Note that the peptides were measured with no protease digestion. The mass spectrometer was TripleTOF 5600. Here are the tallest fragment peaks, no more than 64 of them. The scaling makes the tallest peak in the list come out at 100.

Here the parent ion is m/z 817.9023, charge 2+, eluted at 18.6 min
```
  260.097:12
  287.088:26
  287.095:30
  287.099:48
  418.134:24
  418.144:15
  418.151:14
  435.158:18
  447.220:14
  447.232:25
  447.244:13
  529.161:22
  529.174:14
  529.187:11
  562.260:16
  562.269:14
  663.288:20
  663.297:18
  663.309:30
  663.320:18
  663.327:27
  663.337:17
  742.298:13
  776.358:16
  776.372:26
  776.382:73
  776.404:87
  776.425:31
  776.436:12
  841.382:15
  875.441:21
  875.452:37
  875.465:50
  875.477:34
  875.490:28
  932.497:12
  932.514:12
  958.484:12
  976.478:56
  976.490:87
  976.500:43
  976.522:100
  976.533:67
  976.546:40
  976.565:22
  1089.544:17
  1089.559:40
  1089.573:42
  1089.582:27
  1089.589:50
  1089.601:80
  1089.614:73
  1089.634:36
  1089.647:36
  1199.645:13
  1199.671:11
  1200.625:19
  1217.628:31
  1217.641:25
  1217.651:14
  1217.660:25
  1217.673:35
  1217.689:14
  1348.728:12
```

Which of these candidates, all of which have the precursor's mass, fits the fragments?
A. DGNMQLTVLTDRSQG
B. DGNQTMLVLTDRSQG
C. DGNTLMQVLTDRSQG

A.

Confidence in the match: secure
Peak labels:
  447.232 y4
  562.260 y5
  663.309 y6
  776.382 y7
  875.452 y8
  976.500 y9
  1089.589 y10
  1217.651 y11
  287.099 b3
  418.144 b4
  958.484 y9-H2O
  1199.645 y11-H2O
  1200.625 y11-NH3
  529.174 b5-NH3
  841.382 b8-H2O